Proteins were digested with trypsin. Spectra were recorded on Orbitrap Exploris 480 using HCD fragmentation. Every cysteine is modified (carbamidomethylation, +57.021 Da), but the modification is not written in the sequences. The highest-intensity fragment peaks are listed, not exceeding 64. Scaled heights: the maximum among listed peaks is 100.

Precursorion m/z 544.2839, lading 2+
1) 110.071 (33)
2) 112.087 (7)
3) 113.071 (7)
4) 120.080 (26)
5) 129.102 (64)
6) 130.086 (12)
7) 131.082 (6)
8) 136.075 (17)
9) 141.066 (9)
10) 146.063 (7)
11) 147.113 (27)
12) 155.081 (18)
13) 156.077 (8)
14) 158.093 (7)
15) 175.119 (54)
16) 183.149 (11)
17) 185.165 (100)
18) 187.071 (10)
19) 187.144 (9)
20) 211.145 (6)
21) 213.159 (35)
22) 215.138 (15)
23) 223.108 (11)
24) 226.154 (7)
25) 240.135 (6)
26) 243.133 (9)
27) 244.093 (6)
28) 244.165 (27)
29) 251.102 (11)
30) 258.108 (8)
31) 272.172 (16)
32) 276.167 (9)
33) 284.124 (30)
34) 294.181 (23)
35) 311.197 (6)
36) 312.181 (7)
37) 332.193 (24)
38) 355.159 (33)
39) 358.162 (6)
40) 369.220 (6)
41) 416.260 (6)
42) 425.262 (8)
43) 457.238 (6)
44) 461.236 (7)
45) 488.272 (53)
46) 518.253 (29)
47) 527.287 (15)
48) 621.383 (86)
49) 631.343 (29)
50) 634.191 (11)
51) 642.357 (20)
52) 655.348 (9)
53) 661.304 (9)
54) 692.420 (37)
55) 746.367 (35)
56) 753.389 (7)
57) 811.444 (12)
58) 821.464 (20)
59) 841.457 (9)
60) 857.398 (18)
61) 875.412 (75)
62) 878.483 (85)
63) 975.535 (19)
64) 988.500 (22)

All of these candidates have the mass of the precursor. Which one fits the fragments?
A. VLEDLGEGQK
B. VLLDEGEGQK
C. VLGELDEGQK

The peptide is VLEDLGEGQK (A). In terms of matched b and y ions, the counts are 9 for A, 7 for B and 6 for C.

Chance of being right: 0.99
Peak annotations: [(147.113, "y1 +K"), (332.193, "y3 +GQ"), (461.236, "y4 +E"), (518.253, "y5 +G"), (631.343, "y6 +L"), (746.367, "y7 +D"), (875.412, "y8 +E"), (988.500, "y9 +L"), (213.159, "b2 +VL"), (129.102, "y1-H2O"), (130.086, "y1-NH3"), (857.398, "y8-H2O"), (185.165, "a2"), (244.093, "internal GEG"), (358.162, "internal LED")]